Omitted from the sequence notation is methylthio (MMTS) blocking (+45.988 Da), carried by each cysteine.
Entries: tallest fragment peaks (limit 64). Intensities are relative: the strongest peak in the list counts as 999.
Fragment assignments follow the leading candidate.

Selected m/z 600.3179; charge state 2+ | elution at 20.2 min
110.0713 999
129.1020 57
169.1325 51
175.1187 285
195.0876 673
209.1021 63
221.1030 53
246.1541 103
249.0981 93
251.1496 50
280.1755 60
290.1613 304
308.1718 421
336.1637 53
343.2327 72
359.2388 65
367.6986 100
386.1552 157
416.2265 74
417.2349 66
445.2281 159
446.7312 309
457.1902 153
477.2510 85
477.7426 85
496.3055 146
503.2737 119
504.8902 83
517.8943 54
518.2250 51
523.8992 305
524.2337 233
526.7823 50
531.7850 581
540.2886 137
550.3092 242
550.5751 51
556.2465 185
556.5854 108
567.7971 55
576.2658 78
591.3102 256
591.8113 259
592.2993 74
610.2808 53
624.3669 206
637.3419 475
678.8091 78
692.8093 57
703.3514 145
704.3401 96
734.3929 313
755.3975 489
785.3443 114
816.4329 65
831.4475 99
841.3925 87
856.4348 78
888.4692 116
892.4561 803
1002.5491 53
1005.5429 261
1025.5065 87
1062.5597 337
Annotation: 175.1187 y1+ +R, 246.1541 y2+ +A, 359.2388 y3+ +I, 496.3055 y4+ +H, 624.3669 y5+ +Q, 755.3975 y6+ +M, 892.4561 y7+ +H, 446.7312 y7++, 1005.5429 y8+ +I, 503.2737 y8++, 1062.5597 y9+ +G, 531.7850 y9++, 195.0876 b2+ +HG, 308.1718 b3+ +I, 445.2281 b4+ +H, 576.2658 b5+ +M, 704.3401 b6+ +Q, 841.3925 b7+ +H, 477.7426 b8++ +I, 1025.5065 b9+ +A, 290.1613 b3-H2O+, 280.1755 a3+, 417.2349 a4+, 591.3102 precursor-H2O++, 251.1496 int. IH, 110.0713 imm. H, 591.8113 precursor-H2O++ isotope
What it could be:
* HGIHMQHIAR (prob. 0.99)
PTMs: none
Theoretical neutral mass: 1198.6142 Da
Precursor mass error: +5.9 ppm
Bonds covered: 9 of 9
Taxon: Rattus norvegicus
Residues the ladder does not order: none

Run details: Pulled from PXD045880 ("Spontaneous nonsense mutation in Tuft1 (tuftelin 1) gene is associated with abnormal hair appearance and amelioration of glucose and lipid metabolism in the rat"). Sample source (organism): Rattus norvegicus. Experimental condition: strain: BXH6 recombinant inbred; material: liver; genotype: Tuft1 nonsense mutant. Protease: trypsin. The spectra come from Orbitrap Exploris 480, and fragmentation was by HCD.